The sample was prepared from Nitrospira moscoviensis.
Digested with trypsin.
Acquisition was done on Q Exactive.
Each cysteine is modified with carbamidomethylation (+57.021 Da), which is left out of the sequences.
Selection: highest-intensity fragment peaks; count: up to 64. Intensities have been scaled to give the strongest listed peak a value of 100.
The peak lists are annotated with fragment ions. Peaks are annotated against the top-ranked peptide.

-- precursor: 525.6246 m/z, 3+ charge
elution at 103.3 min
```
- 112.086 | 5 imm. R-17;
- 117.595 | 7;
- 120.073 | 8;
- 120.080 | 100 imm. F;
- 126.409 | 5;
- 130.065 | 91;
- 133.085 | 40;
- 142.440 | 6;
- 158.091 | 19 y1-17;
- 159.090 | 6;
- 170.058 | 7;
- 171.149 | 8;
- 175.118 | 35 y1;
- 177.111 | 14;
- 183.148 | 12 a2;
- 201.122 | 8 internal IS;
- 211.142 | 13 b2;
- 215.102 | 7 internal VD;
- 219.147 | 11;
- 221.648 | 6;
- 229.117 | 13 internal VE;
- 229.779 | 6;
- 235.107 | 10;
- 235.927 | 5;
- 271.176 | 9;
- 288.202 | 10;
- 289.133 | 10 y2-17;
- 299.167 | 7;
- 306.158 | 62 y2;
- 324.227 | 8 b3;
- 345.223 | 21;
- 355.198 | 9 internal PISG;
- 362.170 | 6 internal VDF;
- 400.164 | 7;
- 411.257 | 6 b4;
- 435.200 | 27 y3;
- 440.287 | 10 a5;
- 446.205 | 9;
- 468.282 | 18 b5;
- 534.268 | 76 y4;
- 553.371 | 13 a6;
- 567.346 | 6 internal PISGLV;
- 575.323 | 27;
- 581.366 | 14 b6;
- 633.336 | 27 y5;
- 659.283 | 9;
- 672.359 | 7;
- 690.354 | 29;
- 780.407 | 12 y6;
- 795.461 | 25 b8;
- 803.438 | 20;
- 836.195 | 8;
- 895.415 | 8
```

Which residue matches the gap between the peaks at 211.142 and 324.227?
Peak-to-peak difference 113.085; matches leucine or isoleucine (L/I), residue mass 113.084.

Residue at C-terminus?
Residue: arginine (R).

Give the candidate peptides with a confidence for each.
LPISGLVDFVVEMR (confidence 99%)

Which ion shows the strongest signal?
That's imm. F at m/z 120.080, in other words the immonium ion of phenylalanine.

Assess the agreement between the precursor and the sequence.
-1.2 ppm, based on a calculated m/z of 525.6252.

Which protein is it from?
Uncharacterized protein (NITMOv2_2404, A0A0K2GD74), residues 67 to 80.

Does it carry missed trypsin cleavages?
No, none.